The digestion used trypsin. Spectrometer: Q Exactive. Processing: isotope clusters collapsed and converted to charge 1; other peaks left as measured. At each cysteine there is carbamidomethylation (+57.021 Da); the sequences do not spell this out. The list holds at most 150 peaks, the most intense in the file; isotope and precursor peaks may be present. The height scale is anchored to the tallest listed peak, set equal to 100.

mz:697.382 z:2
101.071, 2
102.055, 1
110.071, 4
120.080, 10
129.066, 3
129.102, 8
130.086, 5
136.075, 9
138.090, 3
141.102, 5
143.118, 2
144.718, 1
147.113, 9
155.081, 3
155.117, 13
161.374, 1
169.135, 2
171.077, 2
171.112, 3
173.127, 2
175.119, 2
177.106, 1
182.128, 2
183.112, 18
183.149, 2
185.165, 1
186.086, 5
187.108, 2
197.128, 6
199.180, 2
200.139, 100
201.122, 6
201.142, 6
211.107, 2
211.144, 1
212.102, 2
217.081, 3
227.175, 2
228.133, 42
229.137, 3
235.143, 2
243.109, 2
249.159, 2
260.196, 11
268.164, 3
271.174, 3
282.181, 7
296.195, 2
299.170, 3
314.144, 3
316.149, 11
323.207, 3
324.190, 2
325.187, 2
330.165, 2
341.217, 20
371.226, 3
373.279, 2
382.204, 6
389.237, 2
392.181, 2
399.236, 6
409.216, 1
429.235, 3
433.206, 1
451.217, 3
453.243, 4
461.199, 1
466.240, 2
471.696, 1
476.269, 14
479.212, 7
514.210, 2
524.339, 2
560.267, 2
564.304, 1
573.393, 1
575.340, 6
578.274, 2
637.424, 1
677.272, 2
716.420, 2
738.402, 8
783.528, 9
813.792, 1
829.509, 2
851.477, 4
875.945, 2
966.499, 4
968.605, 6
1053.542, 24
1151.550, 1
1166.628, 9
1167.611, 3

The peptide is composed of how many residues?
It contains 12 residues.

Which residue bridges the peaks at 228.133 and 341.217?
Peak-to-peak difference 113.084; matches leucine or isoleucine (L/I), residue mass 113.084.

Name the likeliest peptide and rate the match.
#1 NLISDLYVSELK [0.99]

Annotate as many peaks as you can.
147.113 (y1) | 260.196 (y2) | 389.237 (y3) | 476.269 (y4) | 575.340 (y5) | 738.402 (y6) | 851.477 (y7) | 966.499 (y8) | 1053.542 (y9) | 1166.628 (y10) | 228.133 (b2) | 341.217 (b3) | 129.102 (y1-18) | 130.086 (y1-17) | 371.226 (y3-18) | 211.107 (b2-17) | 323.207 (b3-18) | 324.190 (b3-17) | 200.139 (a2) | 173.127 (int. IS-28) | 183.112 (int. IS-18) | 187.108 (int. VS) | 199.180 (int. LI-28) | 201.122 (int. IS) | 217.081 (int. SE) | 227.175 (int. LI) | 316.149 (int. ISD) | 330.165 (int. SEL) | 392.181 (int. DLY) | 429.235 (int. LISD) | 479.212 (int. SDLY) | 102.055 (imm E) | 136.075 (imm Y) | 201.142 (a2 M+1) | 229.137 (b2 M+1)

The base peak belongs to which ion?
That peak, m/z 200.139, is a2: the first 2 residues (NL), charge 1+, minus CO.

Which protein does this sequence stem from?
Uncharacterized protein (DASC09_027520, A0AAV5QKW7, Saccharomycopsis crataegensis), residues 30 to 41.

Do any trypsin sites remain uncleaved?
None present.

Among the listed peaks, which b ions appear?
b2 and b3.